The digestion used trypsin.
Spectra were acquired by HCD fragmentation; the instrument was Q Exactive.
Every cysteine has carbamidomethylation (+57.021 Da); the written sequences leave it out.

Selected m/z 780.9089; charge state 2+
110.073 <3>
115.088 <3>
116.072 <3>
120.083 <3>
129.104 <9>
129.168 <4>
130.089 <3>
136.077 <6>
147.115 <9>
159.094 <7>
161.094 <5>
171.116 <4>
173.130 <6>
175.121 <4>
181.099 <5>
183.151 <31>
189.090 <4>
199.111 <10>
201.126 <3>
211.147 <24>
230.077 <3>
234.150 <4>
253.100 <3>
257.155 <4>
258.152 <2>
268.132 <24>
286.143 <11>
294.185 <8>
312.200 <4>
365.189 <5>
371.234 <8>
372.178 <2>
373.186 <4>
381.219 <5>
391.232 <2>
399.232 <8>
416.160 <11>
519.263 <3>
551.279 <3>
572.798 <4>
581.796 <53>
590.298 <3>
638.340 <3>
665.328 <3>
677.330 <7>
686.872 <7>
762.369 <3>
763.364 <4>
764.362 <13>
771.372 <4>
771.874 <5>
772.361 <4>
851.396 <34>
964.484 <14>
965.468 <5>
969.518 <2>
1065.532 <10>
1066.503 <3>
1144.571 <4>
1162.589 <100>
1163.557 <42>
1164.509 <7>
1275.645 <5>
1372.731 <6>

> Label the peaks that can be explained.
y1 +R at 175.12, y4 +ENT at 519.26, y5 +A at 590.30, y6 +S at 677.33, y7 +S at 764.36, y8 +S at 851.40, y9 +I at 964.48, y10 +T at 1065.53, y11 +P at 1162.59, y11(2+) at 581.80, y12(2+) +L at 638.34, y13 +P at 1372.73, y13(2+) at 686.87, b2 +ST at 189.09, b3 +P at 286.14, b4 +L at 399.23, y3-NH3 at 373.19, y11-H2O at 1144.57, y11-H2O(2+) at 572.80, b3-H2O at 268.13, b4-H2O at 381.22, a2 at 161.09, a3 at 258.15, a4 at 371.23, int(TP-CO) at 171.12, int(IS-CO) at 173.13, int(TP-H2O) at 181.10, int(PL-CO) at 183.15, int(TP) at 199.11, int(IS) at 201.13, int(PL) at 211.15

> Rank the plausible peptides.
STPLPTISSSAENTR
Certainty: 0.99

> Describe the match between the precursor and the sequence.
Referenced to the computed m/z of 780.8968, the error is +15.5 ppm.

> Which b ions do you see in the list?
b2, b3 and b4.

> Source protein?
Lamina-associated polypeptide 2, isoform alpha (TMPO, P42166), residues 159 to 173.